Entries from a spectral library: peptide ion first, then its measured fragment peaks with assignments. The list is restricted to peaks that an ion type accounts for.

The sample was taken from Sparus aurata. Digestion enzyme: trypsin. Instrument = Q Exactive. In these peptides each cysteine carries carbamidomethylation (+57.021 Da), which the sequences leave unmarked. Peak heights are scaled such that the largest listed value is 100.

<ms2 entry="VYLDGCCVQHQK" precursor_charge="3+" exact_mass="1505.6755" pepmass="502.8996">
<x>110.0712 129.1019 130.0859 133.0426 136.0752 147.1122 201.1225 218.0586 228.1334 229.1174 235.1431 249.1587 257.1597 258.1438 263.1380 266.1237 275.1702 277.1532 333.0847 412.2286 480.2091 508.7217 522.2767 523.2599 540.2858 566.2350 622.7764 639.3539 704.3069 782.3586 799.3845 1016.4352 1131.4628</x>
<I>8 26 9 9 100 16 13 3 7 7 43 15 5 9 10 6 6 3 4 14 3 12 3 5 6 14 10 7 3 3 11 8 10</I>
<label>"imm H" "y1-H2O" "y1-NH3" "imm C(cam)" "imm Y" "y1" "internal LD-CO" "internal GC" "internal VQ" "internal LD" "a2" "internal YL-CO" "y2-H2O" "y2-NH3" "b2" "internal QH" "y2" "internal YL" "internal DGC" "y3" "y7^2+" "y8^2+" "y4-H2O" "y4-NH3" "y4" "y9^2+" "y10^2+" "y5" "y11^2+" "y6-NH3" "y6" "y8" "y9"</label>
</ms2>
Assignment confidence: very strong, 99%

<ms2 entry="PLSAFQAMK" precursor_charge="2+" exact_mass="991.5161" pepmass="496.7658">
<x>70.0656 84.0446 84.0810 86.0967 101.0709 104.0529 120.0805 129.1019 130.0858 147.1122 173.1278 183.1485 200.1021 201.1225 211.1431 276.1332 278.1517 298.1749 347.1699 349.1888 434.2013 460.2186 477.2455 624.3146 695.3509 782.3823 895.4661</x>
<I>100 6 14 76 6 6 19 26 8 17 24 52 2 6 13 4 4 4 4 7 2 2 3 2 3 20 6</I>
<label>"imm P" "imm Q-NH3" "imm K-NH3" "imm L/I" "imm Q" "imm M" "imm F" "y1-H2O" "y1-NH3" "y1" "internal LS-CO" "a2" "internal QA" "internal LS" "b2" "internal FQ" "y2" "b3" "internal AFQ" "y3" "internal SAFQ" "y4-NH3" "y4" "y5" "y6" "y7" "y8"</label>
</ms2>
Assignment confidence: very strong, 99%